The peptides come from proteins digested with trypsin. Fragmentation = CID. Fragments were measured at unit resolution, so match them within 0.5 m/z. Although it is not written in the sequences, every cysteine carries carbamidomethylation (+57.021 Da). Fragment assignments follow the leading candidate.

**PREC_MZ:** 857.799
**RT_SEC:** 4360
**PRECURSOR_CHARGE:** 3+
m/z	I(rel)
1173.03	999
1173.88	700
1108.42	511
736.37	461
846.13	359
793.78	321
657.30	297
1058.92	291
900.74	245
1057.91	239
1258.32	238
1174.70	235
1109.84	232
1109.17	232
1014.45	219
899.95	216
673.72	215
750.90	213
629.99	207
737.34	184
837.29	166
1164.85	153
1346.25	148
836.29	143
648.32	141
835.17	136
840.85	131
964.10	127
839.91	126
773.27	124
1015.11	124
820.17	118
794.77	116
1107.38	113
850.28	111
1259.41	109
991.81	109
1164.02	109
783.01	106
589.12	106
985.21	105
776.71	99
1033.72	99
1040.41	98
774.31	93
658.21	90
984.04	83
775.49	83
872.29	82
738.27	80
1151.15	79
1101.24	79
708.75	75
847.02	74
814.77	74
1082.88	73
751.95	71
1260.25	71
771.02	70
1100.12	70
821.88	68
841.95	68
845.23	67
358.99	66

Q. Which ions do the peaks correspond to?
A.
- y5, 589.12
- y10 2+, 629.99
- y12 2+ +GR, 736.37
- y13 2+ +D, 793.78
- y15 2+ +VI, 899.95
- y16 2+ +Q, 964.10
- y17 2+ +T, 1014.45
- y19 2+ +TS, 1108.42
- y20 2+ +E, 1173.03
- b7, 773.27
- b8 +V, 872.29
- b12 2+, 657.30
- b12-H2O 2+, 648.32
- b18-H2O 2+, 1033.72

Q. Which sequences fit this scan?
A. {"ILETSTQVIDGRPYYFVTVLTR": "99%"}

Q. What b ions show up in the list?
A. b7, b8 and b12.

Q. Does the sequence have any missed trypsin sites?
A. None present.